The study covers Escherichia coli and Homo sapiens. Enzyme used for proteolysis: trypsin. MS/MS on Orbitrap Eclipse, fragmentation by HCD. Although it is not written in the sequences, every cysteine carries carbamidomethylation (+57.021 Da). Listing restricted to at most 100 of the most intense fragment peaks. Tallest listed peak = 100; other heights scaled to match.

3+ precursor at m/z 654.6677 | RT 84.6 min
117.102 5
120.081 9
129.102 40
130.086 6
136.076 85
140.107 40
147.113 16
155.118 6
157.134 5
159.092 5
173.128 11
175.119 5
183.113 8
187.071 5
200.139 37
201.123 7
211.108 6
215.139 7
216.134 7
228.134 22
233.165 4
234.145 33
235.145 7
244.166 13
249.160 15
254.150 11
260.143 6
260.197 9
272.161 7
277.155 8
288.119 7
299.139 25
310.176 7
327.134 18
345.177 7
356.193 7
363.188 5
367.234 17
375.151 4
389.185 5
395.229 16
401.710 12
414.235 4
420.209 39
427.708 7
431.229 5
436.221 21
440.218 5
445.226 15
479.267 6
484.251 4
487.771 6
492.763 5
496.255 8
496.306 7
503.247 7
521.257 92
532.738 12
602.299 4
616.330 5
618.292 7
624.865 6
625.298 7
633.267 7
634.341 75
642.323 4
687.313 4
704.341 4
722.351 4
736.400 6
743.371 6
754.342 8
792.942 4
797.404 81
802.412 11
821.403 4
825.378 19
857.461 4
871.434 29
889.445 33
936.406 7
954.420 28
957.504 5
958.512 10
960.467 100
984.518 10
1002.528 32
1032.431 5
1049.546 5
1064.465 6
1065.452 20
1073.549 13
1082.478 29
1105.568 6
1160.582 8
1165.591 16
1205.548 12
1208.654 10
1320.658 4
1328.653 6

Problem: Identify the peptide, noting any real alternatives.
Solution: MKETQK[+56.0262]SIYYITGESK (strong, 90%)

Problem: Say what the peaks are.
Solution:
m/z 129.102: y1-H2O+
m/z 130.086: y1-NH3+
m/z 136.076: Y immonium
m/z 147.113: y1+
m/z 173.128: int(SI-CO)
m/z 183.113: int(SI-H2O)
m/z 187.071: int(GE)
m/z 201.123: int(SI)
m/z 215.139: int(IT)
m/z 216.134: y2-H2O+
m/z 234.145: y2+
m/z 244.166: int(K[+56.0262]S-CO)
m/z 249.160: int(IY-CO)
m/z 254.150: int(K[+56.0262]S-H2O)
m/z 260.143: b2+
m/z 272.161: int(K[+56.0262]S)
m/z 277.155: int(IY)
m/z 288.119: int(TGE)
m/z 299.139: int(YY-CO)
m/z 327.134: int(YY)
m/z 345.177: y3-H2O+
m/z 363.188: y3+
m/z 375.151: int(TGES)
m/z 389.185: b3+
m/z 401.710: b6++
m/z 414.235: int(TQK[+56.0262])
m/z 420.209: y4+
m/z 436.221: b7-H2O++
m/z 440.218: int(IYY)
m/z 445.226: b7++
m/z 492.763: b8-H2O++
m/z 503.247: y5-H2O+
m/z 521.257: y5+
m/z 616.330: y6-H2O+
m/z 618.292: b5+
m/z 634.341: y6+
m/z 797.404: y7+
m/z 802.412: b6+
m/z 871.434: b7-H2O+
m/z 889.445: b7+
m/z 960.467: y8+
m/z 984.518: b8-H2O+
m/z 1002.528: b8+
m/z 1073.549: y9+
m/z 1160.582: y10+
m/z 1165.591: b9+
m/z 1328.653: b10+

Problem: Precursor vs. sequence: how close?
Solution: Expected m/z 654.6678; deviation -0.2 ppm.

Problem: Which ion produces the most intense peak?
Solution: m/z 960.467 is assigned as y8+, that is, the last 8 residues (YYITGESK), charge 1+.